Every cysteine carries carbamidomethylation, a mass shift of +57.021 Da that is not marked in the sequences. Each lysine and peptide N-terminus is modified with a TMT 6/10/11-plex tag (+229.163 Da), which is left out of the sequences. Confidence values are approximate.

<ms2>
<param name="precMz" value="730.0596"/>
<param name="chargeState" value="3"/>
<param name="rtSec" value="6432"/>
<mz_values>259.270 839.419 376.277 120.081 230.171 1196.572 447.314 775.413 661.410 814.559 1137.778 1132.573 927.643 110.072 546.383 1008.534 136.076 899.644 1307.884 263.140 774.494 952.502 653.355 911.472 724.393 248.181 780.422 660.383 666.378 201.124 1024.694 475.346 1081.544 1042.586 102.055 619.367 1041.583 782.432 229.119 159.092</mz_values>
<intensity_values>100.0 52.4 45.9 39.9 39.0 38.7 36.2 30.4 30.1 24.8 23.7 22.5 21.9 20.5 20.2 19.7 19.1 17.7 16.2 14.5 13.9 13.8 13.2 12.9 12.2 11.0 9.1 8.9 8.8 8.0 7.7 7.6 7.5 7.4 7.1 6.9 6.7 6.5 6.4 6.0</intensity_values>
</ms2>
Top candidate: M[Oxidation]LYADLEDFAIDVAK (99%)
Modified residues: oxidation on M1
Theoretical neutral mass: 2187.1539 Da
Mass error: +1.4 ppm
Bond coverage: 11 of 14
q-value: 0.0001
Protein's organism: Bacillus subtilis
Precursor neutral mass: 2187.157 Da
Residues whose order the peaks leave open: M1-Y3, F9-A10
Peaks accounted for: 102.055: imm. E, 120.081: imm. F, 136.076: imm. Y, 201.124: int DL-CO, 229.119: int DL, 230.171: tag ion, 376.277: y_1+, 447.314: y_2+, 546.383: y_3+, 653.355: b_3+, 661.410: y_4+, 666.378: y_10-H2O++, 724.393: b_4+, 774.494: y_5+, 839.419: b_5+, 952.502: b_6+, 1081.544: b_7+, 1132.573: b_8-CH4SO+, 1196.572: b_8+

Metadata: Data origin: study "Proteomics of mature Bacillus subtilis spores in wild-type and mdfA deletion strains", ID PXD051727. Sample: Bacillus subtilis PY79. Conditions of this sample: strain: PY79; material: mature spores; extract: high pH reversed-phase peptide fraction; fraction: 4. Cleaved with trypsin. Data acquired on Orbitrap Fusion.